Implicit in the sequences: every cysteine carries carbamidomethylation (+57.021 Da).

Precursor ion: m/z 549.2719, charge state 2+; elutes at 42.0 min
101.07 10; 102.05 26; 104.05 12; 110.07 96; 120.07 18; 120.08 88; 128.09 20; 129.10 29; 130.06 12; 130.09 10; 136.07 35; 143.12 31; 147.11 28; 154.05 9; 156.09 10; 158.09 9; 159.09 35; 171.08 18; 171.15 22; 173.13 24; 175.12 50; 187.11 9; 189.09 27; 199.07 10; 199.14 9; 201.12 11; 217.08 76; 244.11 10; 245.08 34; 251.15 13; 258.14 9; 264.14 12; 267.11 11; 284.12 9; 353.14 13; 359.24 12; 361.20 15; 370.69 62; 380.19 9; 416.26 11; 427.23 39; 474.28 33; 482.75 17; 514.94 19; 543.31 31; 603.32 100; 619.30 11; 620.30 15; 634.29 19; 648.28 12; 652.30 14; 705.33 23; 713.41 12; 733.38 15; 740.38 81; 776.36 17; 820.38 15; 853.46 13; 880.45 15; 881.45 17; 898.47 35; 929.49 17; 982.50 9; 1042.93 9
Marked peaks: y(1) +R (175.12) | y(2) +W (361.20) | y(3) +L (474.28) | y(4) +E (603.32) | y(5) +H (740.38) | y(5)^2 (370.69) | y(6) +L (853.46) | y(6)^2 (427.23) | y(7) +E (982.50) | b(2) +DE (245.08) | y(1)-17 (158.09) | y(7)-18^2 (482.75) | a(2) (217.08) | internal LH (251.15) | internal HE (267.11) | internal ELH (380.19) | E immonium (102.05) | H immonium (110.07) | W immonium (159.09)
First choice: DELHELWR 99%
PTMs: none
Calculated monoisotopic mass: 1096.5302 Da
Precursor mass error: -0.8 ppm
Cleavages seen: 7 of 7
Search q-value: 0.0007
Observed mass: 1096.529 Da
Specificity: one end was not made by the enzyme

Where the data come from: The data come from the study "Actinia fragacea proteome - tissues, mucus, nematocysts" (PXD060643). Sample from Actinia fragacea. Sample conditions: extract: SDT buffer protein extract, trypsin digest. Protease used: trypsin. Measurements were performed with Q Exactive HF as the instrument.